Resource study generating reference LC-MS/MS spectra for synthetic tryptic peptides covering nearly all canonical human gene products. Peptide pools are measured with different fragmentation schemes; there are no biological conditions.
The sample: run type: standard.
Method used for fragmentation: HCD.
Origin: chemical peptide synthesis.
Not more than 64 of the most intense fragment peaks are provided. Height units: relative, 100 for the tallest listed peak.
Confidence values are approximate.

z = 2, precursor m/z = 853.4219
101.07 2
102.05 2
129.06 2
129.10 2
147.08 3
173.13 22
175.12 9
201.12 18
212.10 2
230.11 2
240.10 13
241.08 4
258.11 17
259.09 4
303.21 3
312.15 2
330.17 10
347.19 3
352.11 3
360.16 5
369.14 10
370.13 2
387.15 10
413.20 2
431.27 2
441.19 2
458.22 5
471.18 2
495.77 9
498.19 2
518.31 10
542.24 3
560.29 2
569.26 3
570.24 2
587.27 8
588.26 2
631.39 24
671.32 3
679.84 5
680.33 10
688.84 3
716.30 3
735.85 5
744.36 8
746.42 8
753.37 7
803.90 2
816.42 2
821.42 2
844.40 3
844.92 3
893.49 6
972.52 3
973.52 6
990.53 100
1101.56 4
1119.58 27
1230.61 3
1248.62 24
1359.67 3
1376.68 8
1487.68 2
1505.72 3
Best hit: SLEQEEPFDLSQKR (prob. 99%)
Mods: none
Error: -1.5 ppm
Explained intensity: 90%
Backbone bonds with an ion: 12 of 13
Precursor neutral mass: 1704.829 Da
Order not fixed by the main ion series: S1-L2
Annotated peaks:
  101.07 imm Q
  102.05 imm E
  173.13 a2
  175.12 y1
  201.12 b2
  230.11 int EQ-CO
  240.10 int EQ-H2O
  241.08 int EE-H2O
  258.11 int EQ
  259.09 int EE
  303.21 y2
  312.15 b3-H2O
  330.17 b3
  360.16 int PFD
  369.14 int EQE-H2O
  387.15 int EQE
  431.27 y3
  441.19 b4-NH3
  458.22 b4
  495.77 y8^2
  518.31 y4
  560.29 y9^2
  569.26 b5-H2O
  570.24 b5-NH3
  587.27 b5
  631.39 y5
  679.84 y11-H2O^2
  680.33 y11-NH3^2
  688.84 y11^2
  716.30 b6
  744.36 y12-H2O^2
  746.42 y6
  753.37 y12^2
  893.49 y7
  972.52 y8-H2O
  973.52 y8-NH3
  990.53 y8
  1101.56 y9-H2O
  1119.58 y9
  1230.61 y10-H2O
  1248.62 y10
  1359.67 y11-NH3
  1376.68 y11
  1505.72 y12